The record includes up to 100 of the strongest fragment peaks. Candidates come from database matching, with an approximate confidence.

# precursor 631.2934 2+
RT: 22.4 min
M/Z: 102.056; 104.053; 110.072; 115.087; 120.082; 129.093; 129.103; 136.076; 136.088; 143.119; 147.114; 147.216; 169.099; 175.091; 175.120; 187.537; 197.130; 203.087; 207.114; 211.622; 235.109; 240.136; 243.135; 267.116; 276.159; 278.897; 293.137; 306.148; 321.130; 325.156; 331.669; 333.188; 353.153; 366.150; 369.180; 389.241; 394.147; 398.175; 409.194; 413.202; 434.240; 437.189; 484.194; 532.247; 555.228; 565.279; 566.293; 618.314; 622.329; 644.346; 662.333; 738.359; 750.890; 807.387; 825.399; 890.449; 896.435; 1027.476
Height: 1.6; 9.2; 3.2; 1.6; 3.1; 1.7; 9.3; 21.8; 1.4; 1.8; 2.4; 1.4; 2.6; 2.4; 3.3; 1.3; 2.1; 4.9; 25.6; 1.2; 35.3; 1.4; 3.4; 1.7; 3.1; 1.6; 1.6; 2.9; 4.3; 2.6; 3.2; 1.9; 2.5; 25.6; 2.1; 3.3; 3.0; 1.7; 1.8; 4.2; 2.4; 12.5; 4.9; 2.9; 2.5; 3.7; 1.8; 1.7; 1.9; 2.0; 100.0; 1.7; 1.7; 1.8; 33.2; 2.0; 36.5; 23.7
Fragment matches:
m/z 104.053: imm M
m/z 136.076: imm Y
m/z 175.091: int MA-CO
m/z 175.120: y1
m/z 203.087: int MA
m/z 207.114: a2
m/z 235.109: b2
m/z 331.669: y6 2+
m/z 333.188: y3
m/z 366.150: b3
m/z 409.194: a4
m/z 413.202: y7 2+
m/z 434.240: y4
m/z 437.189: b4
m/z 565.279: y5
m/z 662.333: y6
m/z 807.387: y7-H2O
m/z 825.399: y7
m/z 896.435: y8
m/z 1027.476: y9
Plausible peptides:
* AYMAYPMTTGR [99%]
PTMs: none | Theoretical neutral mass: 1260.5631 Da | Share of listed intensity explained: 79% | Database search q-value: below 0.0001 | From protein: Peroxiredoxin (C3Y92_04570, A0A4P6HJC4) | Residues: 141-151 | Precursor neutral mass: 1260.572 Da | Order not fixed by the main ion series: A1-Y2, T9-G10

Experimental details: Conditions of this sample: material: cells; genotype: wild type; treatment: electron donor: ethanol; dose: 20 mM; medium: sulfate basal medium with cobalt and vitamin B12; time: mid-exponential phase. Proteolysis: trypsin. For these measurements the instrument was Orbitrap Exploris 480 and fragmentation was done by HCD.